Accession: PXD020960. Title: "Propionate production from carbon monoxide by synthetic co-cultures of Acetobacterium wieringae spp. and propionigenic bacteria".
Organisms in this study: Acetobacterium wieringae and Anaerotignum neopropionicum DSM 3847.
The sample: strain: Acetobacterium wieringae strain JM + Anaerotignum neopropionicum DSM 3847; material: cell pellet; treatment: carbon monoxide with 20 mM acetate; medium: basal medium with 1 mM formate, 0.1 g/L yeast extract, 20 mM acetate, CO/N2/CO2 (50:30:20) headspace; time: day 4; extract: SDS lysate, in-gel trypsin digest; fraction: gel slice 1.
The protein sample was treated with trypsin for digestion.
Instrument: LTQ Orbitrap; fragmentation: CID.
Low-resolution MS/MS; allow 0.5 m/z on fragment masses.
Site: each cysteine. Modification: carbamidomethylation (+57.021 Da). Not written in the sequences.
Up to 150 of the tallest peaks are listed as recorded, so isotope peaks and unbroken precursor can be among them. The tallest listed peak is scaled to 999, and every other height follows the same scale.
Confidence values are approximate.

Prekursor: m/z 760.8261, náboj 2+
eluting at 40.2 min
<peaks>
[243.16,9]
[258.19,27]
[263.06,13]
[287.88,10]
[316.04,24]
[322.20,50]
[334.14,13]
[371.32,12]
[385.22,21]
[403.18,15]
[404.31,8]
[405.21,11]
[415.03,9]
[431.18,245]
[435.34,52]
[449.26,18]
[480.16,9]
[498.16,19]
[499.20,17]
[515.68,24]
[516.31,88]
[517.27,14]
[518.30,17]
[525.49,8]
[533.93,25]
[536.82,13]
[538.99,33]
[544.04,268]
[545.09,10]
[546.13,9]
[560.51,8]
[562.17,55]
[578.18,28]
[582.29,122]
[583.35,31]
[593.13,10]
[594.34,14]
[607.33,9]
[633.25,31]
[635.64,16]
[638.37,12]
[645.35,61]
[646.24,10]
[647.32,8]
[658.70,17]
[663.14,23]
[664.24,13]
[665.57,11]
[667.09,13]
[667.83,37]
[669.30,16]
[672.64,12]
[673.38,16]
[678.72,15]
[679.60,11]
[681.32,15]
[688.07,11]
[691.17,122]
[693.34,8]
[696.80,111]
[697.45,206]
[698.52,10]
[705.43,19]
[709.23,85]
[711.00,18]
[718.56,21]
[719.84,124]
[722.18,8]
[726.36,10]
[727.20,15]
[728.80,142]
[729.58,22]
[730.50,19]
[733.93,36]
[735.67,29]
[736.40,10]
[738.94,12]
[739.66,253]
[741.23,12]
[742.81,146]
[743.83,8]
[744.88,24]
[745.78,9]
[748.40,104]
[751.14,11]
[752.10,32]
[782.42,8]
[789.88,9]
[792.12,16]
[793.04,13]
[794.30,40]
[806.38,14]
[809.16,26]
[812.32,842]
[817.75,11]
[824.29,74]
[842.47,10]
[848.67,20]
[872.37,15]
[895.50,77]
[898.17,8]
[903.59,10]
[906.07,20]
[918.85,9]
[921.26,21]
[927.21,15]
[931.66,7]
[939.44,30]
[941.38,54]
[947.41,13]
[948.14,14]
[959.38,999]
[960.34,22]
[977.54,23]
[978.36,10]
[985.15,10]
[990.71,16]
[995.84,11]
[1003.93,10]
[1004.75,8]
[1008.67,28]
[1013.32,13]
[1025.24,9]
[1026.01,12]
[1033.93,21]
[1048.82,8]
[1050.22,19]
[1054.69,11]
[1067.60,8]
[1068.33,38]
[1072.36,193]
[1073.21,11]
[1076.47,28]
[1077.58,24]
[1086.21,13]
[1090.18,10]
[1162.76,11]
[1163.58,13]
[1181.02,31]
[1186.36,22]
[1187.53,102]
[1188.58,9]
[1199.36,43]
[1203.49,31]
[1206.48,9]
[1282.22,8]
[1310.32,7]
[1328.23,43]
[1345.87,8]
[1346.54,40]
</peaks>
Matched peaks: 322.20 y2 | 435.34 y3 | 582.29 y4 | 697.45 y5 | 812.32 y6 | 959.38 y7 | 1072.36 y8 | 1187.53 y9 | 667.83 y10++ | 696.80 y11++ | 562.17 b5 | 709.23 b6 | 824.29 b7 | 939.44 b8 | 1199.36 b10 | 1346.54 b11 | 794.30 y6-H2O | 941.38 y7-H2O | 316.04 b3-H2O | 431.18 b4-H2O | 544.04 b5-H2O | 691.17 b6-H2O | 921.26 b8-H2O | 1068.33 b9-H2O | 545.09 b5-H2O M+1 | 583.35 y4 M+1 | 698.52 y5 M+1 | 960.34 y7 M+1 | 1073.21 y8 M+1 | 1188.58 y9 M+1
Proposed sequence: EGFDLFDDM(+15.99)IM(+15.99)R - 99%
Formula: C65H97N15O23S2
Calculated monoisotopic mass: 1519.6323 Da
Precursor mass error: +3.5 ppm
Matched intensity: 59%
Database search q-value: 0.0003
Observed mass: 1519.638 Da
Order taken from the database: none